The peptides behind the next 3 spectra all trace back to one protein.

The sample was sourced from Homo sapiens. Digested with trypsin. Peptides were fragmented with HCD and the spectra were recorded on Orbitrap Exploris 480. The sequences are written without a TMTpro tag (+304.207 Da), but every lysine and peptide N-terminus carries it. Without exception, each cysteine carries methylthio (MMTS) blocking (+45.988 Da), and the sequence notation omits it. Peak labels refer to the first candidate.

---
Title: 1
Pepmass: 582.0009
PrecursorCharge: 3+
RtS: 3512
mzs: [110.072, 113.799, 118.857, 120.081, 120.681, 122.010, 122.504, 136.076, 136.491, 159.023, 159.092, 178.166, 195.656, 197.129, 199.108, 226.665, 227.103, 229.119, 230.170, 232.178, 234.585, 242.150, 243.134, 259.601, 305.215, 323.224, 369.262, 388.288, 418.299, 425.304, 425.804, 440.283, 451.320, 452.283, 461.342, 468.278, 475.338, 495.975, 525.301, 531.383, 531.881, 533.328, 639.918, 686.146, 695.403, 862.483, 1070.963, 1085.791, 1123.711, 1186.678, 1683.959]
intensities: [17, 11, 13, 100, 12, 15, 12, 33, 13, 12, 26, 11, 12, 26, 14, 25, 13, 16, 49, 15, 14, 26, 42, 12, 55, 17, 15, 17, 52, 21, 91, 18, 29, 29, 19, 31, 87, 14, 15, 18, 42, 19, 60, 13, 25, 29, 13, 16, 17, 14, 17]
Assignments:
369.262	b1^2
425.804	b2^2
475.338	b3^2
531.881	b4^2
639.918	b6^2
242.150	y2-H2O
243.134	y2-NH3
305.215	tag ion
Assignment: KIVITDCGQL (confidence 0.98)

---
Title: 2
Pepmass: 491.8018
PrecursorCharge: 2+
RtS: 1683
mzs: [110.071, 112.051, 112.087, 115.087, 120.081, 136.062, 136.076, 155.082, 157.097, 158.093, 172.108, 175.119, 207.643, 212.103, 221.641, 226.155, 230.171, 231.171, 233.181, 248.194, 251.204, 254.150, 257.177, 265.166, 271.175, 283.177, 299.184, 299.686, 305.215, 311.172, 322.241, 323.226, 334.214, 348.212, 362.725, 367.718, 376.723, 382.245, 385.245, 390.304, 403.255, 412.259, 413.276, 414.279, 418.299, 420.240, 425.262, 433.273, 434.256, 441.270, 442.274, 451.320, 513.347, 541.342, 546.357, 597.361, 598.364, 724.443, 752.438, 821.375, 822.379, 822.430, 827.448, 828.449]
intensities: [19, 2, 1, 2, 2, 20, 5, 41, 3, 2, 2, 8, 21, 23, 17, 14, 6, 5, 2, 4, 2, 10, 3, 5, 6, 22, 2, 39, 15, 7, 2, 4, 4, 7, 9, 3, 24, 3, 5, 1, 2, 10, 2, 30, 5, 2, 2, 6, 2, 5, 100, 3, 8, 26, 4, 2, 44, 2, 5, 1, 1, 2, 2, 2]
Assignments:
231.171	y2
385.245	y4
442.274	b1
541.342	b2
598.364	b3
348.212	b4^2
752.438	b5
376.723	b5^2
367.718	b5-H2O^2
414.279	a1
513.347	a2
724.443	a5
155.082	int. GP
157.097	int. VG
212.103	int. GPG
254.150	int. VGP
311.172	int. VGPG
110.071	imm H
305.215	tag ion
Assignment: HVGPGVL (confidence 0.85); something unlisted (confidence 0.15)

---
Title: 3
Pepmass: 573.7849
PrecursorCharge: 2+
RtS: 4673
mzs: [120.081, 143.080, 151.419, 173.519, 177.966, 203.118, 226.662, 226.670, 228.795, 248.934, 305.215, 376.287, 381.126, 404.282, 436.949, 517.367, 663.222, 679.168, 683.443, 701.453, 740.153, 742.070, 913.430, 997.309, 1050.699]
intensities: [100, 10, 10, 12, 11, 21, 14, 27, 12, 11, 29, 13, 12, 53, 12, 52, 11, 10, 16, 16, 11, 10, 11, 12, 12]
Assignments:
404.282	b1
517.367	b2
701.453	b4
683.443	b4-H2O
376.287	a1
120.081	imm F
305.215	tag ion
Assignment: VIPSFMC (confidence 0.90)

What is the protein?
Peptidyl-prolyl cis-trans isomerase F, mitochondrial (PPIF, P30405).

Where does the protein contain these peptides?
VIPSFMC (98-104), HVGPGVL (134-140), KIVITDCGQL (197-206).

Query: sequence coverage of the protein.
They cover 12% of the protein, 24 of its 207 residues.